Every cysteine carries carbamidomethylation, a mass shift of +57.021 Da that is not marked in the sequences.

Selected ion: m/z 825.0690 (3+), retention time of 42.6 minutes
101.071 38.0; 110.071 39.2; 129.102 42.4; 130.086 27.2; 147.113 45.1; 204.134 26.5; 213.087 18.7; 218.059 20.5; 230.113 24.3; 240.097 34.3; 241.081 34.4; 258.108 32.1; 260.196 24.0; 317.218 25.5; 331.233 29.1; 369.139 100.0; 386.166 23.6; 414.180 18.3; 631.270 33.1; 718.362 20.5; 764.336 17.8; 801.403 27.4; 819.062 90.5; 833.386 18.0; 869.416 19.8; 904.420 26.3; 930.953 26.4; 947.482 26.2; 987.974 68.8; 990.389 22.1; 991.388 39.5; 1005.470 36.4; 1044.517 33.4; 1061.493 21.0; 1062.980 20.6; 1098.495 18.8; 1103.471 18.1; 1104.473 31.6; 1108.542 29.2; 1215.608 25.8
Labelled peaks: 147.113 y1 +K | 260.196 y2 +L | 331.233 y3 +A | 718.362 y6 +EEE | 833.386 y7 +D | 904.420 y8 +A | 1005.470 y9 +T | 1215.608 y11 +PL | 801.403 y14^2 +TRE | 930.953 y16^2 +CV | 987.974 y17^2 +N | 1044.517 y18^2 +I | 1108.542 y19^2 +Q | 258.108 b2 +QE | 386.166 b3 +Q | 129.102 y1-H2O | 130.086 y1-NH3 | 240.097 b2-H2O | 241.081 b2-NH3 | 369.139 b3-NH3 | 869.416 b15-H2O^2 | 1062.980 b18-H2O^2 | 1098.495 b19-H2O^2 | 101.071 a1 | 230.113 a2 | 819.062 precursor-H2O^3
Putative IDs:
  QEQINCVTREPLTADEEEALK - very strong, 99%
Modified residues: only the fixed ones; Calculated monoisotopic mass: 2472.1802 Da; Precursor error: +2.0 ppm; Source protein: Bromodomain adjacent to zinc finger domain protein 1A (BAZ1A, Q9NRL2); Protein positions: 759-779; Organism: Homo sapiens

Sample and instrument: Organism: Homo sapiens. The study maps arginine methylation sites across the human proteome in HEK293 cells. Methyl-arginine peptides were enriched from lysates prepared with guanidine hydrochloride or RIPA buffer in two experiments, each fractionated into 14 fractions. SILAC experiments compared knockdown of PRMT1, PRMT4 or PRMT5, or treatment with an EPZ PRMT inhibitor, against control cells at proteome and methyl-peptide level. Experimental condition: strain: HEK293; material: cells; extract: total proteome; method: SILAC labelling; fraction: 06. The protein sample was treated with trypsin for digestion. Peptides were fragmented with HCD.